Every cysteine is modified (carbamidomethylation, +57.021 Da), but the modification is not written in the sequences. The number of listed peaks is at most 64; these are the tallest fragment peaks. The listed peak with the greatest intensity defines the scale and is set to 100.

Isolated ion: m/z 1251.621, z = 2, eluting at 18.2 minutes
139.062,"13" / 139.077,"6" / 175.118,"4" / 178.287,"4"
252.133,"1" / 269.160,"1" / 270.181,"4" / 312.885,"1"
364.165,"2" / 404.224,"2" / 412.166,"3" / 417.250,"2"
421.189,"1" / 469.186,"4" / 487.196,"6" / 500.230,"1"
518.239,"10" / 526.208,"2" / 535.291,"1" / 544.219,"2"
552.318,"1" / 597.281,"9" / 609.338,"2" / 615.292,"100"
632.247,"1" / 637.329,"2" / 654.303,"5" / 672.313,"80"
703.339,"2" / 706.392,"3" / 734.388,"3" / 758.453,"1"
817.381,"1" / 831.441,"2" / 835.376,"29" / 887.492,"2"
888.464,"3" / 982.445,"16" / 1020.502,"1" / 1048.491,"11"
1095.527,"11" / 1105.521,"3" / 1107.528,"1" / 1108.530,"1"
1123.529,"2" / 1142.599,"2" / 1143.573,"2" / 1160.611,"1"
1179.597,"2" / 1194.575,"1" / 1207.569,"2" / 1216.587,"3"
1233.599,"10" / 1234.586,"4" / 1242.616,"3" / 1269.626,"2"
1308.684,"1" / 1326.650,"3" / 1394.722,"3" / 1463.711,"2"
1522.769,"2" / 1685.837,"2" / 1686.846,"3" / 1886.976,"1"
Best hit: SKAEAESLYQSKYEELQITAGR selected as M+1
Match probability: 85%
PTMs: none | Molecular formula: C108H173N29O39 | Intensity explained: 8% | Cleavages seen: 10 of 21 | From protein: Keratin, type II cytoskeletal 1 (KRT1, P04264) | Protein positions: 365-386 | Protein's organism: Homo sapiens | Neutral mass: 2501.227 Da (M+1 peak) | Residues the ladder does not order: S1-K2, A3-L8, Y13-E14, L16-I18, T19-G21
Labelled peaks:
139.062,"13" (n/a) / 139.077,"6" (n/a) / 175.118,"4" (y1) / 178.287,"4" (n/a)
252.133,"1" (n/a) / 269.160,"1" (b3-H2O) / 270.181,"4" (n/a) / 312.885,"1" (n/a)
364.165,"2" (n/a) / 404.224,"2" (y4) / 412.166,"3" (n/a) / 417.250,"2" (n/a)
421.189,"1" (n/a) / 469.186,"4" (n/a) / 487.196,"6" (n/a) / 500.230,"1" (n/a)
518.239,"10" (n/a) / 526.208,"2" (n/a) / 535.291,"1" (n/a) / 544.219,"2" (n/a)
552.318,"1" (n/a) / 597.281,"9" (n/a) / 609.338,"2" (n/a) / 615.292,"100" (n/a)
632.247,"1" (n/a) / 637.329,"2" (n/a) / 654.303,"5" (n/a) / 672.313,"80" (n/a)
703.339,"2" (n/a) / 706.392,"3" (n/a) / 734.388,"3" (n/a) / 758.453,"1" (y7)
817.381,"1" (n/a) / 831.441,"2" (n/a) / 835.376,"29" (n/a) / 887.492,"2" (y8)
888.464,"3" (n/a) / 982.445,"16" (n/a) / 1020.502,"1" (n/a) / 1048.491,"11" (n/a)
1095.527,"11" (n/a) / 1105.521,"3" (n/a) / 1107.528,"1" (b10) / 1108.530,"1" (b10 iso1)
1123.529,"2" (n/a) / 1142.599,"2" (n/a) / 1143.573,"2" (y20^2+) / 1160.611,"1" (n/a)
1179.597,"2" (y10) / 1194.575,"1" (b11) / 1207.569,"2" (n/a) / 1216.587,"3" (n/a)
1233.599,"10" (n/a) / 1234.586,"4" (n/a) / 1242.616,"3" (precursor-NH3^2+) / 1269.626,"2" (n/a)
1308.684,"1" (n/a) / 1326.650,"3" (n/a) / 1394.722,"3" (y12) / 1463.711,"2" (n/a)
1522.769,"2" (y13) / 1685.837,"2" (y14) / 1686.846,"3" (y14 iso1) / 1886.976,"1" (n/a)

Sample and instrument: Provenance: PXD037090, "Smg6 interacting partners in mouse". Sampled organism(s): Mus musculus. Recorded for this sample: material: chromatoid body from testis; genotype: control (Smg6 floxed, Ngn3-Cre negative); extract: DDX4 immunoprecipitation (chromatoid body isolation). Peptides were produced with trypsin as the protease. These are HCD spectra acquired on LTQ Orbitrap Elite.